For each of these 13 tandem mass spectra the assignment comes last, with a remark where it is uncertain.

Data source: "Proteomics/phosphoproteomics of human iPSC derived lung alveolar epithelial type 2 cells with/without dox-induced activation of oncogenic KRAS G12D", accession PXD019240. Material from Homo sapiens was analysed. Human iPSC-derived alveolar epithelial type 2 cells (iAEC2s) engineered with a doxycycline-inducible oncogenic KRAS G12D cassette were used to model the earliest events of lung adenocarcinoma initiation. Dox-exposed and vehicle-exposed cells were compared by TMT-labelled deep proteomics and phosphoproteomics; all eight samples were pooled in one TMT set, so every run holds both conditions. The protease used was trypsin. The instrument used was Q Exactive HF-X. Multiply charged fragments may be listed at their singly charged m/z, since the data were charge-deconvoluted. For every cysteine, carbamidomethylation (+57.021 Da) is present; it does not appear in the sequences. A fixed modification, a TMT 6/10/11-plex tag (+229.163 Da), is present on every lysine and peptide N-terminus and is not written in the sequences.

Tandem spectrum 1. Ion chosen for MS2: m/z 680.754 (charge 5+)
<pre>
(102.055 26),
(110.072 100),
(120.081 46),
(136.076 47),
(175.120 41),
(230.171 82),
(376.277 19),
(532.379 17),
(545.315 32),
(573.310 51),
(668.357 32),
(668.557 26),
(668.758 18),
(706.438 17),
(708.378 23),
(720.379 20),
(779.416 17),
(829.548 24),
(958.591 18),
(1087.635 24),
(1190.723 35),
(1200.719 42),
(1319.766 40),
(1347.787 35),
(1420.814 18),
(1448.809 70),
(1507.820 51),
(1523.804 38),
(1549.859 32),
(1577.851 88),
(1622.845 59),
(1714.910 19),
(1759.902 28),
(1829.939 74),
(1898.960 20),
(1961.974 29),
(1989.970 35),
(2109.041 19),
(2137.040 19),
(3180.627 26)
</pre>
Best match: VTDYAEEKEIQSSNLETAMSVIGDRR
Estimated probability: 0.60
Fragment annotation: Imm-E (102.055), Imm-Y (136.076), y1 (175.120), tag ion (230.171), b3 (545.315), b4 (708.378), b5 (779.416), b9 (1523.804)

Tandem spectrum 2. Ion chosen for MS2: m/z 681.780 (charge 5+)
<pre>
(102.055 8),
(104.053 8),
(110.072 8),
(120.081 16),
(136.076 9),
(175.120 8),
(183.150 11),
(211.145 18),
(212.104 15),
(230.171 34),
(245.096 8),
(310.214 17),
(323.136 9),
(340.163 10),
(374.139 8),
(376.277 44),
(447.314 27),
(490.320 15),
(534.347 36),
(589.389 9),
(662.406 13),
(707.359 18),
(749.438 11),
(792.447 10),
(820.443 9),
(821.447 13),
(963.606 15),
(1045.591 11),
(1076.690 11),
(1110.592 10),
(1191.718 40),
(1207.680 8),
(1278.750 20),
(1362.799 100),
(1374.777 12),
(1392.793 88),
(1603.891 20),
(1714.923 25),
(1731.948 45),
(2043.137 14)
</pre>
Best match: TKQFIDSNPNQPLVILEMESGASAK
Estimated probability: 0.99
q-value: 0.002
Protein: Alanine--tRNA ligase, cytoplasmic (AARS1, P49588)
Residues the ladder does not order: T1-F4, P9-N10, P12-E19, G21-A22
Fragment annotation: Imm-E (102.055), Imm-M (104.053), Imm-F (120.081), internal PL-CO (183.150), internal PL (211.145), internal NP (212.104), tag ion (230.171), internal PLV (310.214), internal PNQ (340.163), y1 (376.277), y2 (447.314), y3 (534.347), y5 (662.406), y6 (749.438), b4 (963.606), b5 (1076.690), b6 (1191.718), b7 (1278.750), b8-H2O (1374.777), b8 (1392.793), b10 (1603.891), b11-NH3 (1714.923), b11 (1731.948)

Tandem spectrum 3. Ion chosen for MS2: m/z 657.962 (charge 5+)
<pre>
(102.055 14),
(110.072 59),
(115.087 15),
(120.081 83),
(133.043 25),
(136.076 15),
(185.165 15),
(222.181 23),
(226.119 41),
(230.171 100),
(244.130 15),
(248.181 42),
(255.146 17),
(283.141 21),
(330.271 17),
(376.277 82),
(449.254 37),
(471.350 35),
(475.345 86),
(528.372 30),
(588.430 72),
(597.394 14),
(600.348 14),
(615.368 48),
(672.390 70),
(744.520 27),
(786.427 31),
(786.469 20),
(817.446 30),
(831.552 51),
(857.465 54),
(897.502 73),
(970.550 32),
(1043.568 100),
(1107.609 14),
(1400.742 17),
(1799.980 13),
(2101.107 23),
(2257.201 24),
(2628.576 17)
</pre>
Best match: KLGCEVLGVSVDSQFTHLAWINTPR
Estimated probability: 0.60
Fragment annotation: Imm-E (102.055), Imm-H (110.072), Imm-F (120.081), Imm-C(cam) (133.043), tag ion (230.171), y2-NH3 (255.146), y5 (600.348), y6 (786.427), y7 (857.465), y8 (970.550), y9 (1107.609)

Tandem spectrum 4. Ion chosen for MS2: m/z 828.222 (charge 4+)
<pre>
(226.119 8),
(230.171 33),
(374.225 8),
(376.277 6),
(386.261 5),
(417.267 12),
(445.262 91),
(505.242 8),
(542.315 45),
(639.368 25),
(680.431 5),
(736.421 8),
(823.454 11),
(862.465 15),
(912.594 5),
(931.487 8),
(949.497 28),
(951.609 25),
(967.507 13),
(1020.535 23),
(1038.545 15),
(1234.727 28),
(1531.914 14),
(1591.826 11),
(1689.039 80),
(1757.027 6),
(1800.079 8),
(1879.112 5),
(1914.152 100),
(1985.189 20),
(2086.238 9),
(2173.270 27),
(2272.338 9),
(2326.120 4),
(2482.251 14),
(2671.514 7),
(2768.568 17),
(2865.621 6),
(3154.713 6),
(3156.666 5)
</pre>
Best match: SGAPPPSGSAVSTAPQPKPADKMSK
Estimated probability: 0.99
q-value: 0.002
Protein: SRSF protein kinase 1 (SRPK1, Q96SB4)
Residues the ladder does not order: S1-G2, G8-S9, P15-Q16, P17-K18, P19-D21, K22-S24
Fragment annotation: internal PQ (226.119), tag ion (230.171), b2 (374.225), y1 (376.277), a3 (417.267), b3 (445.262), b4 (542.315), b5 (639.368), internal PQPK (680.431), b6 (736.421), b7 (823.454), b8-H2O (862.465), b9-H2O (949.497), y4 (951.609), b9 (967.507), b10-H2O (1020.535), b10 (1038.545), y7 (1234.727), y9 (1689.039), y10-NH3 (1800.079), y11 (1914.152), y12 (1985.189), y13 (2086.238), y14 (2173.270), y15 (2272.338), y20 (2671.514), y21 (2768.568), y22 (2865.621)

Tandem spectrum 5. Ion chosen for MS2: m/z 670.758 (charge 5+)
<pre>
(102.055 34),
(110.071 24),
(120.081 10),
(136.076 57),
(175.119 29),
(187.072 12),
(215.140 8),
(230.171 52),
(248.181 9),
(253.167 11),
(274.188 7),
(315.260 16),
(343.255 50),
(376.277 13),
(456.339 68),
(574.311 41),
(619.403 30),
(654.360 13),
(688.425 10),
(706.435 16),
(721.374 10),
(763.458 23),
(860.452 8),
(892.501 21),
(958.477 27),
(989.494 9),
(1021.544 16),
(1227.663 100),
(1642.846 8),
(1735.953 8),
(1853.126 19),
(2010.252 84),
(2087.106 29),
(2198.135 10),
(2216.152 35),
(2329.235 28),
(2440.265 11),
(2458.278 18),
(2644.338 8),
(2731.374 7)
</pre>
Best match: IIYSGEELECNLKDLRPATDYHVR
Estimated probability: 0.99
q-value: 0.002
Protein: Fibronectin type III domain-containing protein 3B (FNDC3B, Q53EP0)
Residues the ladder does not order: C10-D14, L15-R16, P17-D20, Y21-H22
Fragment annotation: Imm-E (102.055), Imm-H (110.071), Imm-Y (136.076), y1 (175.119), internal GE (187.072), tag ion (230.171), y2 (274.188), a1 (315.260), b1 (343.255), b2 (456.339), y4 (574.311), b3 (619.403), b4-H2O (688.425), b4 (706.435), b5 (763.458), b6 (892.501), y8 (958.477), b7 (1021.544), y10 (1227.663), y15 (2087.106), y16-H2O (2198.135), y16 (2216.152), y17 (2329.235), y18-H2O (2440.265), y18 (2458.278), y20 (2644.338), y21 (2731.374)

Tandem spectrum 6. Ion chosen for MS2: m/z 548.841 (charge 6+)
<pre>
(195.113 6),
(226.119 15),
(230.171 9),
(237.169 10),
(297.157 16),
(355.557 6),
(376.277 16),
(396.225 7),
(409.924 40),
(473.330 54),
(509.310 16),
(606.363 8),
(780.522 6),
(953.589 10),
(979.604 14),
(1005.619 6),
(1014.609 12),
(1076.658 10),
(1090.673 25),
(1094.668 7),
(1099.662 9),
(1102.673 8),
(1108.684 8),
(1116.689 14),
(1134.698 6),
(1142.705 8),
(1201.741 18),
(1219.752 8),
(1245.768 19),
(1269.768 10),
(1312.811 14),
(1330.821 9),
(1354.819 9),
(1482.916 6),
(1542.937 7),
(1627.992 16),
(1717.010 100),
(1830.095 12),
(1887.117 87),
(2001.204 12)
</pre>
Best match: SLKRPLEATFDLGIPQAVLPPLPK
Estimated probability: 0.90
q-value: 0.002
Protein: Muscleblind-like protein 1 (MBNL1, Q9NR56)
Residues the ladder does not order: S1-L2, K3-D11, I14-L19, P20-L22
Fragment annotation: internal PP (195.113), internal PQ (226.119), tag ion (230.171), y2++ (237.169), internal PQA (297.157), y1 (376.277), internal GIPQ (396.225), y2 (473.330), internal PQAVL (509.310), internal PQAVLP (606.363), y5 (780.522), y22+++ (953.589), b11 (1717.010), b12 (1830.095), b13 (1887.117)

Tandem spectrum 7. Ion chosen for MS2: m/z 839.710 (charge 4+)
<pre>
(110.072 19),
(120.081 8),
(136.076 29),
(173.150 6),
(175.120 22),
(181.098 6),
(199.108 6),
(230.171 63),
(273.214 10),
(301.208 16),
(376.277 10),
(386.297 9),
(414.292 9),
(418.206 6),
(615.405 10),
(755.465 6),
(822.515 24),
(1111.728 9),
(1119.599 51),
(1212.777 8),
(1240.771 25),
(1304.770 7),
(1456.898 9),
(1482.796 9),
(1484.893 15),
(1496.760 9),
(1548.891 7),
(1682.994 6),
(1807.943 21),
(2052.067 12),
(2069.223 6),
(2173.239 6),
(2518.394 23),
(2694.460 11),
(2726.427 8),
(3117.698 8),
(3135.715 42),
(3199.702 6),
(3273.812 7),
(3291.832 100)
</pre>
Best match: ALM[Oxidation]TVGKEPFPTIYVDSQKENER
Estimated probability: 0.90
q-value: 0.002
Protein: Asparagine--tRNA ligase, cytoplasmic (NARS1, O43776)
Residues the ladder does not order: M3-T4, V5-E8, P9-F10, P11-I13, Y14-D16, S17-E20, N21-E22
Fragment annotation: Imm-F (120.081), Imm-Y (136.076), y1 (175.120), tag ion (230.171), a1 (273.214), b1 (301.208), a2 (386.297), b2 (414.292), y3 (418.206), internal TVGK (615.405), b7-CH4SO (1111.728), y7 (1119.599), b8-CH4SO (1240.771), b8 (1304.770), b10-CH4SO (1484.893), y10 (1496.760), b10 (1548.891), b12-CH4SO (1682.994), y13 (1807.943), y15 (2052.067), b16-CH4SO (2173.239), y19 (2694.460)

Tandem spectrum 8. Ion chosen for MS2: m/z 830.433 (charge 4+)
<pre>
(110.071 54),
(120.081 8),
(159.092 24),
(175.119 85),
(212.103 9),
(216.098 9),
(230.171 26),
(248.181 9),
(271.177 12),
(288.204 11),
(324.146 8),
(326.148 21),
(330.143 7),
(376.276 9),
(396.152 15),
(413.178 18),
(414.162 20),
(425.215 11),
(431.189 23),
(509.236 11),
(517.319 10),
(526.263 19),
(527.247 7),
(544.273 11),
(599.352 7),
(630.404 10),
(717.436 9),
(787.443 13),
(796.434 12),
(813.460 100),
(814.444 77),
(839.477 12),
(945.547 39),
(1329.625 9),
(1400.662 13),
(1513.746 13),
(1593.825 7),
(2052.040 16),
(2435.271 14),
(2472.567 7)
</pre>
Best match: STVLSLDWHPNNVLLAAGSCDFKCR
Estimated probability: 0.90
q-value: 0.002
Residues the ladder does not order: S1-V3, L6-D7, W8-N12, V13-L14, A17-D21, F22-C24
Fragment annotation: Imm-H (110.071), Imm-F (120.081), Imm-W (159.092), y1 (175.119), internal AGS (216.098), tag ion (230.171), internal PNN (326.148), internal PNNV (425.215), b3 (517.319), b4 (630.404), b5 (717.436), y4 (839.477), b7 (945.547), y9 (1329.625), y10 (1400.662), y11 (1513.746), b12 (1593.825)

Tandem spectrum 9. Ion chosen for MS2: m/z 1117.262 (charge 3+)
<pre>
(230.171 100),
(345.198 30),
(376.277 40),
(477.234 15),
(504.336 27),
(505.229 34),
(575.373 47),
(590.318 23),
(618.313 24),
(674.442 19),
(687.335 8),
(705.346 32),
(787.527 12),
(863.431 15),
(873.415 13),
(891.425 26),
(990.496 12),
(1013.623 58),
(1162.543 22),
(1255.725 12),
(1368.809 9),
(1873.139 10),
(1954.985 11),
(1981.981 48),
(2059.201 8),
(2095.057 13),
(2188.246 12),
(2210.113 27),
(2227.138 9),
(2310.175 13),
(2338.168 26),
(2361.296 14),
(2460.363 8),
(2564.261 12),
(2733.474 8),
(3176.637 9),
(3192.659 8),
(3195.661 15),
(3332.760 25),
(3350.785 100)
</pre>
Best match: DCISWVGDEGEFKLNQPELVAQK
Estimated probability: 0.99
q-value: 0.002
Protein: GA-binding protein alpha chain (GABPA, Q06546)
Residues the ladder does not order: G7-D8, G10-E11, F12-K13, N15-Q16, P17-E18
Fragment annotation: tag ion (230.171), b1 (345.198), y1 (376.277), a2 (477.234), y2 (504.336), b2 (505.229), y3 (575.373), a3 (590.318), b3 (618.313), y4 (674.442), b4-H2O (687.335), b4 (705.346), y5 (787.527), a5 (863.431), b5-H2O (873.415), b5 (891.425), b6 (990.496), y7 (1013.623), b8 (1162.543), y9 (1255.725), y10 (1368.809), y12 (1873.139), b13 (1981.981), y14 (2059.201), b14 (2095.057), y15 (2188.246)

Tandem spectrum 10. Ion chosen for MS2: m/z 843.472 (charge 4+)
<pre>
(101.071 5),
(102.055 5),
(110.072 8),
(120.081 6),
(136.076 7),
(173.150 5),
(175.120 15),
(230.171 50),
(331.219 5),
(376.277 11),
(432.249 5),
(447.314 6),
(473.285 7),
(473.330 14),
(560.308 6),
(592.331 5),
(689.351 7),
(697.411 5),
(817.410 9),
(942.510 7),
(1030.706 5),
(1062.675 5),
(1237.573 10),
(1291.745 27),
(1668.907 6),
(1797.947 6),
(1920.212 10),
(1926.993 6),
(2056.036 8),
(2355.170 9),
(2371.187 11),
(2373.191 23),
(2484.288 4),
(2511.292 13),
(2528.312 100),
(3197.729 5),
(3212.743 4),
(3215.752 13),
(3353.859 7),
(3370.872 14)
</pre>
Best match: AMQEQLENYDFTKFHSLKPK
Estimated probability: 0.90
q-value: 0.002
Protein: EH domain-containing protein 4 (EHD4, Q9H223)
Residues the ladder does not order: A1-M2, L6-D10, F11-H15, S16-K18
Fragment annotation: Imm-Q (101.071), Imm-E (102.055), Imm-H (110.072), Imm-F (120.081), Imm-Y (136.076), tag ion (230.171), y1 (376.277), b2 (432.249), y2 (473.330), b3 (560.308), b4 (689.351), b5 (817.410), y5 (1030.706), y10 (1920.212), prec (3370.872)

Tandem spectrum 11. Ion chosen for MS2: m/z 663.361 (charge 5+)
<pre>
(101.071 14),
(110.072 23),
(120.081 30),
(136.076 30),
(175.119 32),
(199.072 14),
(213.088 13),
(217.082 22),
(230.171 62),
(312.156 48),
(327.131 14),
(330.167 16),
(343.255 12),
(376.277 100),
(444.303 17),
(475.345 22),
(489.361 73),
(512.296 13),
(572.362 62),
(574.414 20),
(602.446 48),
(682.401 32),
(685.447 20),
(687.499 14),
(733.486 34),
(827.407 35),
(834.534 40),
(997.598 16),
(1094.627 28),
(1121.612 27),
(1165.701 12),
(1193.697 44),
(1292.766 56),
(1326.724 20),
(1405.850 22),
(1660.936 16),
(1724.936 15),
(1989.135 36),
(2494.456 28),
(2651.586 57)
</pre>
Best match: LTQLQELDLSNNHLETLPDNLGLSHLR
Estimated probability: 0.90
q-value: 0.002
Protein: Leucine-rich repeat and WD repeat-containing protein 1 (LRWD1, Q9UFC0)
Residues the ladder does not order: Q5-L17, P18-L21, G22-L23, S24-L26
Fragment annotation: Imm-Q (101.071), Imm-H (110.072), y1 (175.119), tag ion (230.171), b1 (343.255), b2 (444.303), y4 (512.296), b3 (572.362), y6 (682.401), b4 (685.447), y10 (1121.612)

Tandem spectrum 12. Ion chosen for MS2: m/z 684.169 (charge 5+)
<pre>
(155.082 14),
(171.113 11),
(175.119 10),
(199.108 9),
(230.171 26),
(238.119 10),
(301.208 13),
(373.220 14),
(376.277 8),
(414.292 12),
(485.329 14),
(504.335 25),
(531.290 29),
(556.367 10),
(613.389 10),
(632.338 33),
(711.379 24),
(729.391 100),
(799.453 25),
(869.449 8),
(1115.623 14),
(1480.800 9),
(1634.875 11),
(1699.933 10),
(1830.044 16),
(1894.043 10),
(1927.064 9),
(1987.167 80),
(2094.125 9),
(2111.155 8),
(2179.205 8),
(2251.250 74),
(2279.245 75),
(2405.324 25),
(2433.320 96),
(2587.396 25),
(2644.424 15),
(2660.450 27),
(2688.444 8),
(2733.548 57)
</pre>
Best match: ALAAGADSPKTEEARPSPAPGPGTPTGTPTR
Estimated probability: 0.99
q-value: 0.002
Protein: TBC1 domain family member 10B (TBC1D10B, Q4KMP7)
Residues the ladder does not order: A6-D7, S8-E13, A14-R15, P16-S17, P18-A19, P20-G21, P22-G23, G27-T28, P29-T30
Fragment annotation: internal PG (155.082), internal TP-CO (171.113), y1 (175.119), internal TP (199.108), tag ion (230.171), b1 (301.208), y3 (373.220), b2 (414.292), b3 (485.329), y5 (531.290), b4 (556.367), b5 (613.389), y6 (632.338), y7-H2O (711.379), y7 (729.391), b7 (799.453), y9-H2O (869.449), b13 (1699.933), b15 (1927.064), b17-NH3 (2094.125), b17 (2111.155), a19 (2251.250), b19 (2279.245), a21 (2405.324), b21 (2433.320), b23 (2587.396), a24 (2660.450), b24 (2688.444)

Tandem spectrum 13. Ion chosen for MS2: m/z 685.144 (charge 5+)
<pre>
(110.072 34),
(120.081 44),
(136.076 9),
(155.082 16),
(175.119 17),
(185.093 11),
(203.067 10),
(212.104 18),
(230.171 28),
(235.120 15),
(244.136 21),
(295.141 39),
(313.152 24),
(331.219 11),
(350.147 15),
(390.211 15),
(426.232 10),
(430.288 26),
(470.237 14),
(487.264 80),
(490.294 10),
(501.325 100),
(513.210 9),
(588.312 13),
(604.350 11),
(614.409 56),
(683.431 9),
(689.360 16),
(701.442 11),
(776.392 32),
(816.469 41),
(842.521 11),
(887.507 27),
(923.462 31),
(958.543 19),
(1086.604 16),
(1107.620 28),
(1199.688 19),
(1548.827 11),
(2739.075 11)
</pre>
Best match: TVAISDAAQLPHDYCTTPGGTLFSTTPGGTR
Estimated probability: 0.99
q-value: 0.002
Protein: Eukaryotic translation initiation factor 4E-binding protein 2 (EIF4EBP2, Q13542)
Residues the ladder does not order: P11-D13, Y14-L22, G28-T30
Fragment annotation: Imm-H (110.072), Imm-F (120.081), Imm-Y (136.076), internal PG (155.082), y1 (175.119), internal SD (203.067), internal PGG (212.104), tag ion (230.171), internal PH (235.120), y5++ (244.136), internal TPGG (313.152), b1 (331.219), internal PHD (350.147), y4 (390.211), b2 (430.288), y5-NH3 (470.237), y5 (487.264), b3 (501.325), internal PHDY (513.210), y6 (588.312), b4 (614.409), b5-H2O (683.431), y7 (689.360), b5 (701.442), y8 (776.392), b6 (816.469), b7 (887.507), y9 (923.462), b8 (958.543), b9 (1086.604), b10 (1199.688), b13 (1548.827)